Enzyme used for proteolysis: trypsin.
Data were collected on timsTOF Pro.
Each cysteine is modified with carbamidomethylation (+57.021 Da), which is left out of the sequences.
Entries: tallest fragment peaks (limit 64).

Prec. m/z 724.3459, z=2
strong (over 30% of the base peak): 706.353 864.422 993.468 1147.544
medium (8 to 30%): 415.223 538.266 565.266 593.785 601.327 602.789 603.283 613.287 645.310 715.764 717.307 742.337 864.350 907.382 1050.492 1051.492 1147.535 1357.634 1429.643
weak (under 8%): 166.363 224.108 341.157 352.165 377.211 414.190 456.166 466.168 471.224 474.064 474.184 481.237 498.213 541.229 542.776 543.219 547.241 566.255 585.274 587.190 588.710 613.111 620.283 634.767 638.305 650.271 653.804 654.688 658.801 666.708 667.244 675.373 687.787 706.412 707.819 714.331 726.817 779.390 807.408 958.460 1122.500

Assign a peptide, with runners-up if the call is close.
AATGPGEGTPAFSER
Posterior probability: 0.99

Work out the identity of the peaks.
y6 = 706.353, y8 = 864.422, y9 = 993.468, y11-H2O²⁺ = 565.266, y11 = 1147.535, y12-H2O²⁺ = 593.785, y12²⁺ = 602.789, y4 = 538.266, y10 isotope = 1051.492, y10 = 1050.492, b9 = 742.337, y7 = 807.408, b7-H2O = 566.255

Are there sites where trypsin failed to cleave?
The peptide contains none.